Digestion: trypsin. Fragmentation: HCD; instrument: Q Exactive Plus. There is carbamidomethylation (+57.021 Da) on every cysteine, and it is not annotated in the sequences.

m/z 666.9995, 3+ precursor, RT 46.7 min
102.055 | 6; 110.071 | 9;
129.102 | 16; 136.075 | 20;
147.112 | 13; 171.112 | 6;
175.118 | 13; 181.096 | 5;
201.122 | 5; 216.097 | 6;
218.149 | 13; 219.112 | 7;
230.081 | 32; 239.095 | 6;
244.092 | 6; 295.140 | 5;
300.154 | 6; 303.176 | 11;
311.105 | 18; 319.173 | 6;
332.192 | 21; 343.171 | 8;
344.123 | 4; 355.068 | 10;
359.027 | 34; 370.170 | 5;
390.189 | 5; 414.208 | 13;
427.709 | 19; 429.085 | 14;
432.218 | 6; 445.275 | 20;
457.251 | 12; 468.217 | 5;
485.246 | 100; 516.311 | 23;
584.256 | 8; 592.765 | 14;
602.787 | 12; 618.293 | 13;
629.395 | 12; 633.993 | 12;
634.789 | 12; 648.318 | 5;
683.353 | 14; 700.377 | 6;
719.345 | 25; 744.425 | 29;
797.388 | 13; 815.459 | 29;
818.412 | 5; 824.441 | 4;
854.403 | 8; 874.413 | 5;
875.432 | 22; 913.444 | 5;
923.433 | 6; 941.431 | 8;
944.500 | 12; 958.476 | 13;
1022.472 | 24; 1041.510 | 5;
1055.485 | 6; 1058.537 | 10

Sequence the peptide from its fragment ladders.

With m/z 666.9995 and charge 3+, the precursor has a neutral mass of 1997.977 Da.

Stepping through the y ions from the C-terminus, beginning from water plus a proton (19.018):
y1 147.112: +128.094 = K
y2 218.149: +71.037 = A
y3 332.192: +114.043 = N
y4 445.275: +113.083 = L/I
y5 516.311: +71.036 = A
y6 629.395: +113.084 = L/I
y7 744.425: +115.030 = D
y8 815.459: +71.034 = A
y9 944.500: +129.041 = E
y10 1058.537: +114.037 = N
From the end of the y ladder to the whole peptide (MH+): 940.45 = residues left unassigned

From the N-terminus, the b series, with one proton (1.007) as its origin:
b 343.171: +342.164 = possibly R + W
b 414.208: +71.037 = A
b 485.246: +71.038 = A
b 797.388: +312.142 = residues left unassigned
b 854.403: +57.015 = G
b 941.431: +87.028 = S
b 1055.485: +114.054 = N

From these steps alone: [342.164]AA[312.142]GSNEADLALNAK. Leu and Ile weigh the same, so both are written L.

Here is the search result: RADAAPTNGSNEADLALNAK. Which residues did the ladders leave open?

342.164 Da is RAD, whose residues add up to 342.165.
312.142 Da is PTN, whose residues add up to 312.143.
Peptide mass: 1997.977 Da (calculated).

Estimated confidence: 0.99
Labelled peaks: immonium E = 102.055, y1-H2O = 129.102, y1 = 147.112, y2-NH3 = 201.122, internal TN = 216.097, y2 = 218.149, internal NE = 244.092, internal ADL = 300.154, y3 = 332.192, b3 = 343.171, internal PTNG = 370.170, b8-H2O^2 = 390.189, b4 = 414.208, b9^2 = 427.709, y4 = 445.275, a5 = 457.251, b5-NH3 = 468.217, b5 = 485.246, y5 = 516.311, b12-NH3^2 = 584.256, b12^2 = 592.765, y6 = 629.395, y7 = 744.425, b8 = 797.388, y8 = 815.459, b9 = 854.403, a10 = 913.444, b10-H2O = 923.433, b10 = 941.431, y9 = 944.500, y10-NH3 = 1041.510, b11 = 1055.485, y10 = 1058.537
Looks chimeric with: YM(ox)M(ox)GVTWEQR (2+, m/z 666.79): y1 = 175.118, y2 = 303.176, b2 = 311.105, y3 = 432.218, y4 = 618.293, y5 = 719.345, y6 = 818.412, y7 = 875.432, y8 = 1022.472